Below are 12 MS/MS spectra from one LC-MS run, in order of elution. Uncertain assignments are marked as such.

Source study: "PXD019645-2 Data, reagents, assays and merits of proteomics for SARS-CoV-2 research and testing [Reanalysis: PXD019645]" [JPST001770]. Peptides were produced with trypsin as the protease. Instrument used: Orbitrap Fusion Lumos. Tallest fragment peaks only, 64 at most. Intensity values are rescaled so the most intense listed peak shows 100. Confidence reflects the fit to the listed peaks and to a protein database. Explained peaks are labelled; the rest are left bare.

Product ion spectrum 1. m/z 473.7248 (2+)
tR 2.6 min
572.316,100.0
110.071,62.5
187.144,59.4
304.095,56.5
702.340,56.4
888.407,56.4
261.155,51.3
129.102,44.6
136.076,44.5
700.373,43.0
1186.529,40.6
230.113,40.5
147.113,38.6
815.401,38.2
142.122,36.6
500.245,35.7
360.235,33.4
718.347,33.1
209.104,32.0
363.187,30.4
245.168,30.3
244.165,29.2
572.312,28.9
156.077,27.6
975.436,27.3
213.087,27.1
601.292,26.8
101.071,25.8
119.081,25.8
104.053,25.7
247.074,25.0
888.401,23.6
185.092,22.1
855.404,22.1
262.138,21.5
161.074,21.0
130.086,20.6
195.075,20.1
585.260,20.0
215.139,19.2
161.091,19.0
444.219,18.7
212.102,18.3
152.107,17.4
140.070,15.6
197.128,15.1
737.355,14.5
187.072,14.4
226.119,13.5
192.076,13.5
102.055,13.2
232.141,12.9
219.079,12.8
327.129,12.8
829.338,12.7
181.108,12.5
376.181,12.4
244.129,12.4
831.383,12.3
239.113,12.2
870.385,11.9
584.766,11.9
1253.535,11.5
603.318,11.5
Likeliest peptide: none found

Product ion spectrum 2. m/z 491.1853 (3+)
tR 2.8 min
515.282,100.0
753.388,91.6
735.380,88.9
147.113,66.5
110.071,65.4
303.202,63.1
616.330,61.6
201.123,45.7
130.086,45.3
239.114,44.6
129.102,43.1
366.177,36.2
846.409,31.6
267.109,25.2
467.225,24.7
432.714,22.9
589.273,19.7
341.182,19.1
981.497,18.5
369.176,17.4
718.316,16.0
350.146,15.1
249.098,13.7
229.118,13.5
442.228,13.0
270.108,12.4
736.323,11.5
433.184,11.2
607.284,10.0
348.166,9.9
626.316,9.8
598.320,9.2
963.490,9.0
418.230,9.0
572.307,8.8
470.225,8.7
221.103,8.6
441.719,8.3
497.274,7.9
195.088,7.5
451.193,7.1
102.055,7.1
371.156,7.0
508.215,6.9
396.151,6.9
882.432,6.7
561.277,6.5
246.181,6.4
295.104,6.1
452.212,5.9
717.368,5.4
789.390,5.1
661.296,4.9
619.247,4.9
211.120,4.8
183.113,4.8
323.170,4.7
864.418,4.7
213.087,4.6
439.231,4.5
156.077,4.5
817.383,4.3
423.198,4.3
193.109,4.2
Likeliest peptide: no confident match

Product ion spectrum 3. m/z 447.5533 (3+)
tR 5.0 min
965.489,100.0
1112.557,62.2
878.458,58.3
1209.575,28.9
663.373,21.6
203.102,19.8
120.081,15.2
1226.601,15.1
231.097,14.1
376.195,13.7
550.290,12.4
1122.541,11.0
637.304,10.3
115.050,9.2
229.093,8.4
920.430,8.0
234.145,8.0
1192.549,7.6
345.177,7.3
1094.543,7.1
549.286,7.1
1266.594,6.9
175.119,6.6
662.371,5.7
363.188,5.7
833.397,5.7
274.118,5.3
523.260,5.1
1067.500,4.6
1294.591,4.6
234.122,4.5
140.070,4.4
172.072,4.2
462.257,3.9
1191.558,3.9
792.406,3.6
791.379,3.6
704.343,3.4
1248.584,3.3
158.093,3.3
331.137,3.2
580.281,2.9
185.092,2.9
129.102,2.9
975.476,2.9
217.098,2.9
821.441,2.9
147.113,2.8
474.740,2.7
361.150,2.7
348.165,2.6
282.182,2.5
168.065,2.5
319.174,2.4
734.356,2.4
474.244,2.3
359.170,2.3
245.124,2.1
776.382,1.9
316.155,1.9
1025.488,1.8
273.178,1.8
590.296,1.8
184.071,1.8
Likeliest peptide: no reliable match

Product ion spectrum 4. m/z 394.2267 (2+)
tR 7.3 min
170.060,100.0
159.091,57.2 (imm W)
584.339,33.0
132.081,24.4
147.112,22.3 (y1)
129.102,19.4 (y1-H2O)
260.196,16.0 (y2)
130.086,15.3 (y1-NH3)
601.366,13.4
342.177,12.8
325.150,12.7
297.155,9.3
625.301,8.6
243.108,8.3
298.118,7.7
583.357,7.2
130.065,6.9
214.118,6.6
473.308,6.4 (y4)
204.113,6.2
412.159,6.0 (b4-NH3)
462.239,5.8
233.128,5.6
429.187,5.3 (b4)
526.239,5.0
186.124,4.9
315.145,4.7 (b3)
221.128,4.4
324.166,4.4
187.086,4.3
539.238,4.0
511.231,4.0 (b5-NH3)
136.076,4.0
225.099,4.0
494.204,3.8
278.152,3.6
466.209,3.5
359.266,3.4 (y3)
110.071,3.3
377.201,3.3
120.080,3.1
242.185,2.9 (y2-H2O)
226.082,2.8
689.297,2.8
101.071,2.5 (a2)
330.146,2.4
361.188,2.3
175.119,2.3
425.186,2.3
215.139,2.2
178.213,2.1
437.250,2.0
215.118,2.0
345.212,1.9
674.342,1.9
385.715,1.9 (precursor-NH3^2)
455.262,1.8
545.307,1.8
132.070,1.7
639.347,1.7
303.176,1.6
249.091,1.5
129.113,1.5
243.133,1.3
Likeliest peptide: GAWNVLK
Chance of being right: 0.45

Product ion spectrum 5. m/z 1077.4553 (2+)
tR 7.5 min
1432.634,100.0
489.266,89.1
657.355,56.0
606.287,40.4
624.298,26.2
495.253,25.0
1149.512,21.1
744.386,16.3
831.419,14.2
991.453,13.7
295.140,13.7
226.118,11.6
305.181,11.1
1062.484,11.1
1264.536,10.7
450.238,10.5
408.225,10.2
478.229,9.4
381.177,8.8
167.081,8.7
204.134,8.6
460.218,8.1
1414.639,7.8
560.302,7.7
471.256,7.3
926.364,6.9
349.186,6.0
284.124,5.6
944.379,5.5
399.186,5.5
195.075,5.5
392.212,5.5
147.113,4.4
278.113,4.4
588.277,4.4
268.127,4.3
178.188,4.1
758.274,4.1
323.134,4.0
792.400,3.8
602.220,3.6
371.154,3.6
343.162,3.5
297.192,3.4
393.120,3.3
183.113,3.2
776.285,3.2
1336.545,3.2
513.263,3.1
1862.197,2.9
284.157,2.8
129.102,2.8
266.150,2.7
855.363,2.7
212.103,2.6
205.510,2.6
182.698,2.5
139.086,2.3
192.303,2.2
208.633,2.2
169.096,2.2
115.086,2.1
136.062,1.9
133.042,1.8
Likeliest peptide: no confident match

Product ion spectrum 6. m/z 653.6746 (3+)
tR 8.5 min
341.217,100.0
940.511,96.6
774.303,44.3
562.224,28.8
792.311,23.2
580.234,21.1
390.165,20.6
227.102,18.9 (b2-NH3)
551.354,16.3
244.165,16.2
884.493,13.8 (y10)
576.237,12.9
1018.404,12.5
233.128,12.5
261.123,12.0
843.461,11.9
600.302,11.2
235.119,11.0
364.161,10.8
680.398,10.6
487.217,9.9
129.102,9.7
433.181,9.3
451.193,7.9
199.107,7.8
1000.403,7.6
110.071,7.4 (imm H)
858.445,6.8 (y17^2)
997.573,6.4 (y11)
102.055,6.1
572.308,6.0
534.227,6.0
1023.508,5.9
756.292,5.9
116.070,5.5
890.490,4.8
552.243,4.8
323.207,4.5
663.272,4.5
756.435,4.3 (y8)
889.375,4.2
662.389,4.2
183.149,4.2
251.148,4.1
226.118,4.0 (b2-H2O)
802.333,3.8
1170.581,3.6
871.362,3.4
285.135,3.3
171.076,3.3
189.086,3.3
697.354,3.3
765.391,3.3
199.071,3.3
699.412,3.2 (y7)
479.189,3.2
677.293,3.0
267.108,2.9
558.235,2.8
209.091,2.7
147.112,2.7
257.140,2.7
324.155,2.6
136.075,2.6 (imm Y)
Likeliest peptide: DKGPYYTHLGAGPSVAAVR
Chance of being right: 0.90
Mods: none; Backbone bonds with an ion: 5 of 18

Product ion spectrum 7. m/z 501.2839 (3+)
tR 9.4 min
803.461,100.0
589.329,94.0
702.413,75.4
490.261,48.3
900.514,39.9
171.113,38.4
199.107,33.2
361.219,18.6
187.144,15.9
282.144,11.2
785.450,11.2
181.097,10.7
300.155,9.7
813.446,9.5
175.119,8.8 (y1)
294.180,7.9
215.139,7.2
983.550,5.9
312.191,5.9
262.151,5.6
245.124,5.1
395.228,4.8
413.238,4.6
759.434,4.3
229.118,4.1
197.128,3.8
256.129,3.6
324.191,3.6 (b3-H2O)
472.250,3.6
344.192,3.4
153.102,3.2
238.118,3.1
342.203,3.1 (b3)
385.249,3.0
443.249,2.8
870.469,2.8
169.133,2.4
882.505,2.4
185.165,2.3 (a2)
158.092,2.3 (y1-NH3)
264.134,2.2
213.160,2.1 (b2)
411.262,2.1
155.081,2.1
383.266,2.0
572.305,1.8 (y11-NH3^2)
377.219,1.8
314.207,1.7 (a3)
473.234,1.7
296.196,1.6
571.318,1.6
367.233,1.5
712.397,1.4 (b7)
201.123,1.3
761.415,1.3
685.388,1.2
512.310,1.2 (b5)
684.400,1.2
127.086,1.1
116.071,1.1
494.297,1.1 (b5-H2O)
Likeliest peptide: IVEVAEAGNFLALR
Chance of being right: 0.90
Mods: none; Backbone bonds with an ion: 5 of 13

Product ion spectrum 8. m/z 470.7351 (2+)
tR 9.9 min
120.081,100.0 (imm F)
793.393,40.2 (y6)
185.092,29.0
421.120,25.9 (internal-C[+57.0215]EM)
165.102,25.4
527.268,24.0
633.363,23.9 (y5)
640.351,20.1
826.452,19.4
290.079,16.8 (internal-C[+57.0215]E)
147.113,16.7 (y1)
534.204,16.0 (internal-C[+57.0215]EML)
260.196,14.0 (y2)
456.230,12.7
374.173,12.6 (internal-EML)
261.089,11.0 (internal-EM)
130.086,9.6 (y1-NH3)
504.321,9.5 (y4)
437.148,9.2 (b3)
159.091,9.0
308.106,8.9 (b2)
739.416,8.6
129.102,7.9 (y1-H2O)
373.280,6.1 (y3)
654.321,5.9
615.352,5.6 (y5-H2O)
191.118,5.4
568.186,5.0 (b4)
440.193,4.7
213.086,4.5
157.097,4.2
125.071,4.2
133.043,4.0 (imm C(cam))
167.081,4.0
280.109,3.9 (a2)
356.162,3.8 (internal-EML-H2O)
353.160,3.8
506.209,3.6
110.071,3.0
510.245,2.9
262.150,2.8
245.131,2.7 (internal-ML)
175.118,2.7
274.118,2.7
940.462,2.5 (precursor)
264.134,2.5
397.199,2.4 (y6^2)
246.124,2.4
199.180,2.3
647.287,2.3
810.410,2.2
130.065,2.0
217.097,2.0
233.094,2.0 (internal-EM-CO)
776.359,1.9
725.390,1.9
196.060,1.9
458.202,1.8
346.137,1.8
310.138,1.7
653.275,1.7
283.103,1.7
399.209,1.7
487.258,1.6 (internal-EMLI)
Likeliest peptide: FC[+57.0215]EMLIK
Chance of being right: 0.99
Mods: carbamidomethylation on C2; Backbone bonds with an ion: 6 of 6

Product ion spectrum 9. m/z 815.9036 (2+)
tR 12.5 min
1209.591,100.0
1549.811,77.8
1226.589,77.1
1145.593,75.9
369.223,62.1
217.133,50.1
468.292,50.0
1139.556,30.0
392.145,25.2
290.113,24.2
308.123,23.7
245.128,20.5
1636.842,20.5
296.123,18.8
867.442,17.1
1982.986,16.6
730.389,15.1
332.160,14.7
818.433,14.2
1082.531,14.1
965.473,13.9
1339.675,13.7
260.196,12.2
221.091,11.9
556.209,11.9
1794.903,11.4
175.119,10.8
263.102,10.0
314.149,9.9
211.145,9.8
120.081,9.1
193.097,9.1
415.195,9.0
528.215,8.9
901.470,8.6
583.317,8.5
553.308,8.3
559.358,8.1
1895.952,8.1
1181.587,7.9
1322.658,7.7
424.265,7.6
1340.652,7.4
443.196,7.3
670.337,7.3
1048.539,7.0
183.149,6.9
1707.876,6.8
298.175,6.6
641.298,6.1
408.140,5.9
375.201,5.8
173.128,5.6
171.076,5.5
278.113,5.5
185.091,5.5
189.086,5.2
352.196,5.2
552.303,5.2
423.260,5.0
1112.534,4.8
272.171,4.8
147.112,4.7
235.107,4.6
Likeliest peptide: unassigned

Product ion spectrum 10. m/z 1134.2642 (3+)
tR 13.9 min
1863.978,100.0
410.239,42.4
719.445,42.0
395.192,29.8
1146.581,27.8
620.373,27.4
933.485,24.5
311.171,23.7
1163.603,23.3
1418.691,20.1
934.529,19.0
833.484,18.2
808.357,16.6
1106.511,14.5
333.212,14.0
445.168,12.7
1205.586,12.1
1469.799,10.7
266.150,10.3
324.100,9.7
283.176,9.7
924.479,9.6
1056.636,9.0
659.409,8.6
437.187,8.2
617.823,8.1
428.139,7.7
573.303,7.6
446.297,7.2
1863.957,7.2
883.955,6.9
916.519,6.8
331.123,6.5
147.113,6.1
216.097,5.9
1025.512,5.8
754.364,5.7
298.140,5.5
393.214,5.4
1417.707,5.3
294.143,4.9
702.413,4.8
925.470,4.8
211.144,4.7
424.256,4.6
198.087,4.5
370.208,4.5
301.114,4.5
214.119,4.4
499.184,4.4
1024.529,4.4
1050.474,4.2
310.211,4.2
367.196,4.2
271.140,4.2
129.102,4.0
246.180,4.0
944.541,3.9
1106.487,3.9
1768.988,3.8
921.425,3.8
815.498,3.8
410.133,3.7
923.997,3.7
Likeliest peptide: no peptide assigned

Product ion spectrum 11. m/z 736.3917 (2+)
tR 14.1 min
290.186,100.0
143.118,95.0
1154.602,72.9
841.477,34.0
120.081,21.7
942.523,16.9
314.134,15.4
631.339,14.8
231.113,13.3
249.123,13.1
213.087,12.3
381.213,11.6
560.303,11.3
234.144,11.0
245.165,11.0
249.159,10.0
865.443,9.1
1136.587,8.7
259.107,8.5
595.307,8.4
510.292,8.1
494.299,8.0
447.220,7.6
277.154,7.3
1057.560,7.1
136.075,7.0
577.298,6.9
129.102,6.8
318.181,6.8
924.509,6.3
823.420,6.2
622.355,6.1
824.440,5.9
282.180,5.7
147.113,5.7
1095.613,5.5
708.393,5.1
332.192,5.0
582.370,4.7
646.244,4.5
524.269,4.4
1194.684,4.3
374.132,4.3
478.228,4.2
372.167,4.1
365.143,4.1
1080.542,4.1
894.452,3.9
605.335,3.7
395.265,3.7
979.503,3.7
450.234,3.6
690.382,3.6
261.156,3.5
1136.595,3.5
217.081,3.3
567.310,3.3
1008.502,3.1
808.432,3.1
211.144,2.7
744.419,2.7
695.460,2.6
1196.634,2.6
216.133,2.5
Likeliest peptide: no reliable match

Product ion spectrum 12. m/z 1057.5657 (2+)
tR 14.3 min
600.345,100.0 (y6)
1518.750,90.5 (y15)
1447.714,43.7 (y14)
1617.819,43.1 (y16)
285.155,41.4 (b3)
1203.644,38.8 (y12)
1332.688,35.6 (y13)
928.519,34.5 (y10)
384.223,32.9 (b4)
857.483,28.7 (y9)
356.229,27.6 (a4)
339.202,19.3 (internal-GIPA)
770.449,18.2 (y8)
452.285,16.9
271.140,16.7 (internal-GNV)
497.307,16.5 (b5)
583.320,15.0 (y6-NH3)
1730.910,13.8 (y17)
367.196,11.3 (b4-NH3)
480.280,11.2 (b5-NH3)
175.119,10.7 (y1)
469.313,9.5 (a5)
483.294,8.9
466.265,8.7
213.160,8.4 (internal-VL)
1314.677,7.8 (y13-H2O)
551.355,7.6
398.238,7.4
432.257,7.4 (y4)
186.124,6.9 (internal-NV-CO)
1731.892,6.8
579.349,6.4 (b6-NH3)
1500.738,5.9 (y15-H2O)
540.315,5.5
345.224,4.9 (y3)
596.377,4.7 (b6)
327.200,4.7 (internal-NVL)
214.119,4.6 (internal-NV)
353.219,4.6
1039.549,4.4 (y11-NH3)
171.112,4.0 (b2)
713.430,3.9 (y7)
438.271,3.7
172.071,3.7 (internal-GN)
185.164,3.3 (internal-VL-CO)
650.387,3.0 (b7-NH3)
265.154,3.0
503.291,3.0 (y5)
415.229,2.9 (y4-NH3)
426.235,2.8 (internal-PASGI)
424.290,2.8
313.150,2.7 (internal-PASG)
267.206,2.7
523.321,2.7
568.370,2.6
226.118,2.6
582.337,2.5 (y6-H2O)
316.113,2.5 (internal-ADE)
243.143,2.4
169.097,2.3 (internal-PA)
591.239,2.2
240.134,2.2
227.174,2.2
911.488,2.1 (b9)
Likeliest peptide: LGNVLVADEFQASGIPASGIR
Chance of being right: 0.99
Mods: none; Backbone bonds with an ion: 17 of 20